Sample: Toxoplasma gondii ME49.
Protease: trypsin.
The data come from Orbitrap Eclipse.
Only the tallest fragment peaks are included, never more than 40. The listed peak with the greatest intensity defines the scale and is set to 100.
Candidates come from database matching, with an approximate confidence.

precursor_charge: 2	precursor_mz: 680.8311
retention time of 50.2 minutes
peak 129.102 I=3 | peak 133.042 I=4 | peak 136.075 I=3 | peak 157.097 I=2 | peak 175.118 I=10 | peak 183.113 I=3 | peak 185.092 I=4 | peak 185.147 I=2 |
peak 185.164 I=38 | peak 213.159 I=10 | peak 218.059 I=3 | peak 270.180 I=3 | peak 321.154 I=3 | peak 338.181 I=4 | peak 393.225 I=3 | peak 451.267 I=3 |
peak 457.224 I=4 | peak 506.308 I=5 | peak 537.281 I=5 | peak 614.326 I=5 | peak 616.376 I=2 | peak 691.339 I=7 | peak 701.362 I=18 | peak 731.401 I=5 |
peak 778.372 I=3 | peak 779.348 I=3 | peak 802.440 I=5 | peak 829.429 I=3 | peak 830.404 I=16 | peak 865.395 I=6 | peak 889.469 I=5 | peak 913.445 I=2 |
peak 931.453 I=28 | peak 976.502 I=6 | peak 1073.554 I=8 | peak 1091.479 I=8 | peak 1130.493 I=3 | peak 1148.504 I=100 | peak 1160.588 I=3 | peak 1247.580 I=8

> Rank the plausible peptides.
LVGC[Carbamidomethyl]TESYIYR
Conf.: 99%

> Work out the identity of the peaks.
internal VG-CO at 129.102; imm(C(cam)) at 133.042; imm(Y) at 136.075; internal VG at 157.097; y1 at 175.118; a2 at 185.164; b2 at 213.159; internal GC[Carbamidomethyl] at 218.059; b3 at 270.180; y2-NH3 at 321.154; y2 at 338.181; y3 at 451.267; y7-H2O^2 at 457.224; y4 at 614.326; y5 at 701.362; y6 at 830.404; y7-H2O at 913.445; y7 at 931.453; y8 at 1091.479; y9-H2O at 1130.493; y9 at 1148.504; y10 at 1247.580

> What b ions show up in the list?
b2 and b3.

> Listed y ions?
y1, y2, y3, y4, y5, y6, y7, y8, y9 and y10.

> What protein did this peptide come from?
Erythrocyte membrane pfemp3, related protein (TGME49_268580, S8G906), residues 354 to 364.